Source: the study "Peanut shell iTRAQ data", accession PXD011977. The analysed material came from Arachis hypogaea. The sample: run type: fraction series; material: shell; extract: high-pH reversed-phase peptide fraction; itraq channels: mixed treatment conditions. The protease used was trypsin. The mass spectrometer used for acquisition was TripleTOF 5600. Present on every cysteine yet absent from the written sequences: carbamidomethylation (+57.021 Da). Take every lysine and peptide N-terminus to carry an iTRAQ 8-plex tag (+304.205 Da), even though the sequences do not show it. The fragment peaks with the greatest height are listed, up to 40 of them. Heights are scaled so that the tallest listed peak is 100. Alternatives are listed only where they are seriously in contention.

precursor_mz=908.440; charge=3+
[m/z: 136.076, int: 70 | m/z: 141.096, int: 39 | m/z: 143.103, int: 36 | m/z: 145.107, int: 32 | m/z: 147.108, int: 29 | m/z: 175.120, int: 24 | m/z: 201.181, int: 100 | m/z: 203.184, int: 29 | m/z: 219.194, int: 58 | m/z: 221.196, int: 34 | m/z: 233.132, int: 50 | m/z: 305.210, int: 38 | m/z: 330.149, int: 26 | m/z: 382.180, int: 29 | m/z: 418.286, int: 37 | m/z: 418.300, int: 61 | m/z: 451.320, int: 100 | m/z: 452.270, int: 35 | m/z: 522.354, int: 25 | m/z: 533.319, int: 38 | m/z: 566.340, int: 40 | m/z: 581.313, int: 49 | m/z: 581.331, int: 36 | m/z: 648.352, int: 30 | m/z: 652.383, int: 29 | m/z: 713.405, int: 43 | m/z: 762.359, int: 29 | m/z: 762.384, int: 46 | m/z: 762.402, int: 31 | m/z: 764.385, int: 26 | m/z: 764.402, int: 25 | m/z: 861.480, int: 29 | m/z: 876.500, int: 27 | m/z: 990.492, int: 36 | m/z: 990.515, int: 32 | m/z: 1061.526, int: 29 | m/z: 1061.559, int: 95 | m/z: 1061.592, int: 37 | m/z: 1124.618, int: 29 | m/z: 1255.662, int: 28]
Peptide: IN(deam)DNVEAPYSYM(ox)EYFDK
Match confidence: 0.98
Formula: C109[13C]14H179N25[15N]2O40S | Intensity explained: 29% | Bond coverage: 9 of 16 | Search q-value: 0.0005 | Protein: Bet v I/Major latex protein domain-containing protein (Ahy_A08g040489, A0A445BZQ8) | Order taken from the database: V5-E6, P8-Y14
Fragment assignments: 451.320 is y1; 136.076 is Imm-Y; 418.300 is b1; 713.405 is y3; 566.340 is y2; 533.319 is b2; 990.515 is b6; 762.402 is b4; 648.352 is b3; 1061.526 is b7